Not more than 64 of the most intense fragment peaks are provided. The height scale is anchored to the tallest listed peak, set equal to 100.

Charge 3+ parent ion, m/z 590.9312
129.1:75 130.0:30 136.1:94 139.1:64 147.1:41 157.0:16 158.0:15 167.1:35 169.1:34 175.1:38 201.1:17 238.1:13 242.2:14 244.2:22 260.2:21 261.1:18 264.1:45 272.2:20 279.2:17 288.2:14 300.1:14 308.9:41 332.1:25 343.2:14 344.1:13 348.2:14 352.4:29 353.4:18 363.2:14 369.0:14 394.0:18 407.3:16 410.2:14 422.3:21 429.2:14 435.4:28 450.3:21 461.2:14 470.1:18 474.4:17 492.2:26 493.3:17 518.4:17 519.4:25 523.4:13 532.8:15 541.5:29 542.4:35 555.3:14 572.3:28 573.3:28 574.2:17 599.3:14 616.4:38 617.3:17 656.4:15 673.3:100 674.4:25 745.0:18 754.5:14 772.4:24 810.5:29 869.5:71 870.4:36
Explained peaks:
175.1: y1 +R
519.4: y4 +TQD
260.2: y4^2+
616.4: y5 +P
673.3: y6 +G
772.4: y7 +V
869.5: y8 +P
435.4: y8^2+
272.2: y2-18
599.3: y5-17
167.1: b2-18
264.1: b3-18
422.3: b5-18
617.3: y5 isotope
674.4: y6 isotope
870.4: y8 isotope
Top candidate: SPPASGHST[+79.9663]PVGPTQDR
Match confidence: 40%
Runners-up: S[+79.9663]PPASGHSTPVGPTQDR, 35%; SPPASGHS[+79.9663]TPVGPTQDR, 20%; SPPAS[+79.9663]GHSTPVGPTQDR, 5%
The doubt is over which residue is modified.
Source protein: Protein phosphatase Slingshot homolog 3 (Ssh3, Q8K330)
Protein positions: 9-25
Protein's organism: Mus musculus
Measured neutral mass: 1769.772 Da

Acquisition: Source organism: Mus musculus. Run on Orbitrap Fusion Lumos. Fragment tolerance: 0.5 m/z.